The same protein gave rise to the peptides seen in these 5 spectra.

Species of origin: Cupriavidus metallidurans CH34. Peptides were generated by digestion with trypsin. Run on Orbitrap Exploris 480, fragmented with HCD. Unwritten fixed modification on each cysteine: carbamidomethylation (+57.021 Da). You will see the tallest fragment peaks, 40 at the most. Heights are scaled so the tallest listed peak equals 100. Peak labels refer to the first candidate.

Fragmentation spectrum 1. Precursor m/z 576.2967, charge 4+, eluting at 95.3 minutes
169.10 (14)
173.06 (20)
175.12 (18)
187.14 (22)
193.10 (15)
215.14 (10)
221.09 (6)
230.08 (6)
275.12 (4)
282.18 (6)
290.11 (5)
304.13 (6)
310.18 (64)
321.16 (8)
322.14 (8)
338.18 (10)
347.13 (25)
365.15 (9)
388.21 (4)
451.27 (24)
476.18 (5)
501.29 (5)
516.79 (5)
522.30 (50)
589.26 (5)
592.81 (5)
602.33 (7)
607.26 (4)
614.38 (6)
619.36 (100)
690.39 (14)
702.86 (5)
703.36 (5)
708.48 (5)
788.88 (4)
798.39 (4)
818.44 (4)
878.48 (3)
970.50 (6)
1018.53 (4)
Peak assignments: 175.12 -> y1; 338.18 -> y2; 451.27 -> y3; 522.30 -> y4; 619.36 -> y5; 310.18 -> y5(2+); 690.39 -> y6; 878.48 -> y8; 173.06 -> b2; 230.08 -> b3; 970.50 -> b9; 321.16 -> y2-NH3; 602.33 -> y5-NH3; 1018.53 -> y10-CH4SO; 476.18 -> b5-H2O; 589.26 -> b6-H2O; 169.10 -> AP internal; 187.14 -> TI-CO internal; 193.10 -> GY-CO internal; 215.14 -> TI internal; 221.09 -> GY internal; 275.12 -> HH internal; 282.18 -> PAL internal; 304.13 -> GYT-H2O internal; 322.14 -> GYT internal; 388.21 -> IHH internal; 501.29 -> LIHH internal
Potential peptides:
- GDGYTILIHHIGM(ox)STAPALYR, 99%

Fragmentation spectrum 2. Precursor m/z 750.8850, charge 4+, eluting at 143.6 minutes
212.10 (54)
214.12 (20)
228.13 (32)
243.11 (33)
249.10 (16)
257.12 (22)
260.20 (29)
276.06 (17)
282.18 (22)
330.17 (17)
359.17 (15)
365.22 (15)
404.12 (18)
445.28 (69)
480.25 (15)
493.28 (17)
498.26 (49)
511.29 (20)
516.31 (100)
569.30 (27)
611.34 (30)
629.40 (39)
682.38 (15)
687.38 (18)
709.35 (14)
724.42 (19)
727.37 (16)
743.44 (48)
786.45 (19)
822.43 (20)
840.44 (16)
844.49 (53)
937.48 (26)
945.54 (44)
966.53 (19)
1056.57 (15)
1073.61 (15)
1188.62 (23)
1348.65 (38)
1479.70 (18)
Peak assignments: 260.20 -> y2; 445.28 -> y4; 516.31 -> y5; 629.40 -> y6; 743.44 -> y7; 844.49 -> y8; 945.54 -> y9; 1073.61 -> y10; 1188.62 -> y11; 1348.65 -> y12; 1479.70 -> y13; 511.29 -> b6; 727.37 -> b8; 840.44 -> b9; 1056.57 -> y10-NH3; 212.10 -> b3-H2O; 493.28 -> b6-H2O; 709.35 -> b8-H2O; 822.43 -> b9-H2O; 214.12 -> VN internal; 228.13 -> QV internal; 243.11 -> GGQ internal; 257.12 -> AGQ internal; 276.06 -> CD internal; 282.18 -> PAL internal; 330.17 -> LTD internal; 359.17 -> NLM internal; 404.12 -> CDQ internal; 498.26 -> PALTD internal; 611.34 -> PALTDI internal
Potential peptides:
- GTAPALTDILGGQVNLMCDQTTNIAGQLK, 99%

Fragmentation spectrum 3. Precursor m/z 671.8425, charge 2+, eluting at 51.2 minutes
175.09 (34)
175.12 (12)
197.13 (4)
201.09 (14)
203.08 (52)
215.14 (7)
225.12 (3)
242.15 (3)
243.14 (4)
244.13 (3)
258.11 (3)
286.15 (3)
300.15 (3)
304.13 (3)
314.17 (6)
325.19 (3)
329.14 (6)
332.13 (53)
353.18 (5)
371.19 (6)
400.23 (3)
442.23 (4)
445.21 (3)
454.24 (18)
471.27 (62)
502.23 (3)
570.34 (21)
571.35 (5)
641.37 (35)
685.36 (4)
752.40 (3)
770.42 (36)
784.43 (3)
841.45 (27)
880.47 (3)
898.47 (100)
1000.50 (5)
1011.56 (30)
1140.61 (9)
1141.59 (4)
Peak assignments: 175.12 -> y1; 471.27 -> y4; 570.34 -> y5; 641.37 -> y6; 770.42 -> y7; 841.45 -> y8; 898.47 -> y9; 1011.56 -> y10; 1140.61 -> y11; 203.08 -> b2; 332.13 -> b3; 445.21 -> b4; 502.23 -> b5; 286.15 -> y2-NH3; 454.24 -> y4-NH3; 752.40 -> y7-H2O; 880.47 -> y9-H2O; 175.09 -> a2; 304.13 -> a3; 197.13 -> VP internal; 201.09 -> AE internal; 215.14 -> EL-CO internal; 225.12 -> EL-H2O internal; 242.15 -> LGA internal; 243.14 -> EL internal; 258.11 -> GAE internal; 300.15 -> ELG internal; 314.17 -> AEL internal; 329.14 -> GAEA internal; 371.19 -> AELG internal
Potential peptides:
- MAELGAEAVPAQR, 99%

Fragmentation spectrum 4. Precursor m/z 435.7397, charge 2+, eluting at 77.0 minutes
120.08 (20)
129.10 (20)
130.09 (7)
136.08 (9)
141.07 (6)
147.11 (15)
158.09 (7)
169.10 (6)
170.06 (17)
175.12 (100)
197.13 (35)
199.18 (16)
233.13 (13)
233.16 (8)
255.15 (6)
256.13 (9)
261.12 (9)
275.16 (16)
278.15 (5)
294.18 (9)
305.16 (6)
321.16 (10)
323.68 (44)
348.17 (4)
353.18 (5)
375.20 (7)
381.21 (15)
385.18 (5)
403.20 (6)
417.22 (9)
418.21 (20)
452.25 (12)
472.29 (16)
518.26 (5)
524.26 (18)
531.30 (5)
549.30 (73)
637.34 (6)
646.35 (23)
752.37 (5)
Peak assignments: 147.11 -> y1; 294.18 -> y2; 381.21 -> y3; 452.25 -> y4; 549.30 -> y5; 275.16 -> y5(2+); 646.35 -> y6; 323.68 -> y6(2+); 129.10 -> y1-H2O; 130.09 -> y1-NH3; 531.30 -> y5-H2O; 197.13 -> a2; 169.10 -> PA internal; 256.13 -> PAS internal; 353.18 -> PPAS internal; 403.20 -> PASF internal; 120.08 -> imm(F)
Potential peptides:
- (pyro)-QLPPASFK, 99%

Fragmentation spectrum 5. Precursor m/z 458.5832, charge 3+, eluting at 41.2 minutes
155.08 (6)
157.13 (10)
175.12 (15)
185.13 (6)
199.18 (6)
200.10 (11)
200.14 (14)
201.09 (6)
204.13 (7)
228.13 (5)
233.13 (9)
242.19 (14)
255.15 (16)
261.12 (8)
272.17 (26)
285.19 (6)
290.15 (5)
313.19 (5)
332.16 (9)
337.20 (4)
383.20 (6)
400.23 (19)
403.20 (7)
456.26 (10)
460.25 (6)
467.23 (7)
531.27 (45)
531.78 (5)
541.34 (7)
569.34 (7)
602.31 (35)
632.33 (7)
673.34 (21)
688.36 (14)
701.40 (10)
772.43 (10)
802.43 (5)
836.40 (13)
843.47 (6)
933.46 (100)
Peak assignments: 175.12 -> y1; 272.17 -> y2; 400.23 -> y3; 531.27 -> y4; 602.31 -> y5; 673.34 -> y6; 836.40 -> y7; 933.46 -> y8; 467.23 -> y8(2+); 200.10 -> b3; 313.19 -> b4; 701.40 -> b7; 772.43 -> b8; 843.47 -> b9; 255.15 -> y2-NH3; 383.20 -> y3-NH3; 285.19 -> a4; 157.13 -> AL-CO internal; 185.13 -> AL internal; 233.13 -> PY-CO internal; 242.19 -> LK internal; 261.12 -> PY internal; 332.16 -> PYA internal; 403.20 -> PYAA internal; 460.25 -> KPYA internal
Potential peptides:
- AGALKPYAAMQPR, 99%

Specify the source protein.
Extra-cytoplasmic Solute Receptor (bug, Q1LS60).

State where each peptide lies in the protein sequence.
GDGYTILIHHIGMSTAPALYR (87-107), QLPPASFK (135-142), GTAPALTDILGGQVNLMCDQTTNIAGQLK (188-216), AGALKPYAAMQPR (217-229), MAELGAEAVPAQR (287-299).

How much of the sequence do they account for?
84 of its 328 residues (26%).